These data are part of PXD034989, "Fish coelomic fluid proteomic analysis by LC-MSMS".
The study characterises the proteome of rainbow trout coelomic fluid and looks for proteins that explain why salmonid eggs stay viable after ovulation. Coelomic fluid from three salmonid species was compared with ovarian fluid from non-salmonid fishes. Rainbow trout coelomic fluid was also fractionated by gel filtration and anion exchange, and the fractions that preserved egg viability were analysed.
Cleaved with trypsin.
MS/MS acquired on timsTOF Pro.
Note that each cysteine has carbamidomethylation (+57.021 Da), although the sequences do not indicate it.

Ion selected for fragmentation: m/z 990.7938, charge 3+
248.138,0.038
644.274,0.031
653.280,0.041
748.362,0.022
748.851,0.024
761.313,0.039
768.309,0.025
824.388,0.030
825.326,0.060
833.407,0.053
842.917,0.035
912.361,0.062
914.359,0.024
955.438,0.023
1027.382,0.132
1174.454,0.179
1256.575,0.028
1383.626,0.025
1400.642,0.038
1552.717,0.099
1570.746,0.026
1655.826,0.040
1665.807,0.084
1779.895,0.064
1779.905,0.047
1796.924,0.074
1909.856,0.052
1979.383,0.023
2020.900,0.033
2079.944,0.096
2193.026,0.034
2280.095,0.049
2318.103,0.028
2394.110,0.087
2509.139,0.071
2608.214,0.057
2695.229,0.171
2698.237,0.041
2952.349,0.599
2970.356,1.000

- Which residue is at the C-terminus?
  Arginine, symbol R.

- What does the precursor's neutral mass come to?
  The m/z less the proton mass (1.00728), all multiplied by 3, is 2969.360 Da.

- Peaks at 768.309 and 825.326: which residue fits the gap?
  A residue mass of 57.021, that of glycine (G), matches the observed gap of 57.017.

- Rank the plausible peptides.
  QFSVDNSLGLSHDLGLLFDSGDGCNFR
Estimated confidence: 0.99
Alternatives: none

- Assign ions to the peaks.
  m/z 2970.356: parent+
m/z 1174.454: y10+
m/z 2695.229: y25+
m/z 1027.382: y9+
m/z 1552.717: b15-H2O+
m/z 2079.944: y19+
m/z 2394.110: y22+
m/z 1665.807: b16-H2O+
m/z 1796.924: b17+
m/z 2509.139: y23+
m/z 1779.895: b17-NH3+
m/z 912.361: y8+
m/z 825.326: y7+
m/z 2608.214: y24+
m/z 833.407: b16-H2O++
m/z 1909.856: y17+
m/z 2280.095: y21+
m/z 653.280: y5+
m/z 761.313: b7-NH3+
m/z 248.138: a2+
m/z 1400.642: b13+
m/z 2193.026: y20+
m/z 644.274: y11++
m/z 2318.103: b22+
m/z 1570.746: b15+
m/z 768.309: y6+
m/z 1383.626: b13-NH3+
m/z 748.851: b14-NH3++
m/z 955.438: y17++
m/z 748.362: b14-H2O++

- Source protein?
  Galectin-3-binding protein A-like (LOC113047550, A0A6P6JXY7, Carassius auratus), residues 173 to 199.

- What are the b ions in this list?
  b13, b15, b17 and b22.